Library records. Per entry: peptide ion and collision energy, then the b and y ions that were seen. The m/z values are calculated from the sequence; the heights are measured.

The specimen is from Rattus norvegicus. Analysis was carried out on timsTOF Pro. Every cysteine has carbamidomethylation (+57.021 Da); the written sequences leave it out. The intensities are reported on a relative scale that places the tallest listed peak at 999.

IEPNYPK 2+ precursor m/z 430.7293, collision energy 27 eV
243.134; 458 b2
407.229; 245 y3
521.272; 281 y4
618.325; 999 y5
714.346; 343 b6
747.367; 276 y6

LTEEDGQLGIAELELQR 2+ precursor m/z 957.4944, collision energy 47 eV
416.262; 854 y3
588.251; 941 b5
658.388; 999 y5
773.331; 883 b7
787.431; 956 y6
858.468; 956 y7
886.415; 753 b8
1028.573; 796 y9
1056.521; 159 b10
1127.558; 898 b11
1141.658; 565 y10

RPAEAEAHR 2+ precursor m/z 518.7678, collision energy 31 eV
383.215; 812 y3
583.295; 724 y5
654.321; 999 b6
725.358; 604 b7
783.374; 99 y7
862.417; 428 b8
880.427; 637 y8

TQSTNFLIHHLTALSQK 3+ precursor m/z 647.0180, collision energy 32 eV
317.146; 385 b3
362.203; 566 y3
517.791; 629 y9++
546.325; 621 y5
574.333; 378 y10++
630.875; 527 y11++
647.372; 991 y6
704.409; 448 y12++
761.430; 621 y13++
811.954; 999 y14++
855.470; 480 y15++
1034.574; 763 y9

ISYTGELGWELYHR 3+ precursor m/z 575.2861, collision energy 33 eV
452.227; 616 y6++
475.241; 420 y3
480.738; 756 y7++
537.280; 878 y8++
588.325; 224 y4
680.836; 672 y11++
717.368; 476 y5
805.884; 84 y13++
903.447; 233 y6
960.469; 999 y7
1073.553; 196 y8